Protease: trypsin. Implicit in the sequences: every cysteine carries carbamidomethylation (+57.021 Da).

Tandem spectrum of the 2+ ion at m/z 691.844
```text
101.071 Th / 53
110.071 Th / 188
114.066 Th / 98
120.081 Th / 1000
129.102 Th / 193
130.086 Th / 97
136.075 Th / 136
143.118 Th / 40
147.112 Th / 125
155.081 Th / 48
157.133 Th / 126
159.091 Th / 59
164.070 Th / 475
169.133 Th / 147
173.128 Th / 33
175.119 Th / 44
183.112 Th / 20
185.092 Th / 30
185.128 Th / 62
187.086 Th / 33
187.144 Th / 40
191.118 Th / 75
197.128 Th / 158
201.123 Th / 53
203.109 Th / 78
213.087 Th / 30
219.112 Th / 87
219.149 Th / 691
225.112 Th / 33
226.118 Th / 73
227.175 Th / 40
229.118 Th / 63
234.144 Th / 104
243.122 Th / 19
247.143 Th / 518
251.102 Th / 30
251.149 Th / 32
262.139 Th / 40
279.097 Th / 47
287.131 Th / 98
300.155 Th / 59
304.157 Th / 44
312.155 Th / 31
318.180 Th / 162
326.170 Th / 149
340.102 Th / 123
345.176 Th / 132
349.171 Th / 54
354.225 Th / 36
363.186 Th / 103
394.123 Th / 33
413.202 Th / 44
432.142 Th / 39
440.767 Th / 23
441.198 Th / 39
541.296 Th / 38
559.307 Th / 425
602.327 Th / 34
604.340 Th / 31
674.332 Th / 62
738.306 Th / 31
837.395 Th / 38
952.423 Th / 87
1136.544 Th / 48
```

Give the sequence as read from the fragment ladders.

Precursor m/z = 691.844, charge = 2+, neutral mass = 1381.673 Da.

The y ladder begins at 19.018 (water plus a proton) and is read from the C-terminus:
y1 147.112: +128.094 = K
y2 234.144: +87.032 = S
y3 363.186: +129.042 = E
y5 559.307: +196.121 = possibly P + V (order not shown)
y6 674.332: +115.025 = D
y7 837.395: +163.063 = Y
y8 952.423: +115.028 = D
y10 1136.544: +184.121 = possibly A + L/I (order not shown)
Remainder from the last y ion to MH+: 246.14 = possibly F + V (order not shown)

Reading the b ions from the N-terminus, with a proton (1.007) as the start:
b2 247.143: +246.136 = possibly F + V (order not shown)
b3 318.180: +71.037 = A

Given the precursor mass, the b ion at 318.180 and the y ion at 952.423 break bonds that are 113.09 apart: L/I

Partial sequence: <246.136>ALDYD<196.121>ESK. Any L could be I.

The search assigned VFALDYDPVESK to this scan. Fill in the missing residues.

Gap 246.136 -> VF (246.137)
Gap 196.121 -> PV (196.121)
Whole peptide: calculated 1381.677 Da, measured 1381.673.

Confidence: confident, 99%
Fragment annotation: 147.112 [y1]; 234.144 [y2]; 363.186 [y3]; 559.307 [y5]; 674.332 [y6]; 837.395 [y7]; 952.423 [y8]; 1136.544 [y10]; 247.143 [b2]; 318.180 [b3]; 129.102 [y1-H2O]; 130.086 [y1-NH3]; 345.176 [y3-H2O]; 541.296 [y5-H2O]; 219.149 [a2]; 157.133 [int AL-CO]; 169.133 [int PV-CO]; 185.092 [int DP-CO]; 185.128 [int AL]; 191.118 [int FA-CO]; 197.128 [int PV]; 201.123 [int LD-CO]; 213.087 [int DP]; 219.112 [int FA]; 229.118 [int LD]; 251.102 [int DY-CO]; 279.097 [int DY]; 300.155 [int ALD]; 312.155 [int DPV]; 326.170 [int PVE]; 394.123 [int DYD]; 413.202 [int PVES]; 441.198 [int DPVE]; 120.081 [imm F]; 136.075 [imm Y]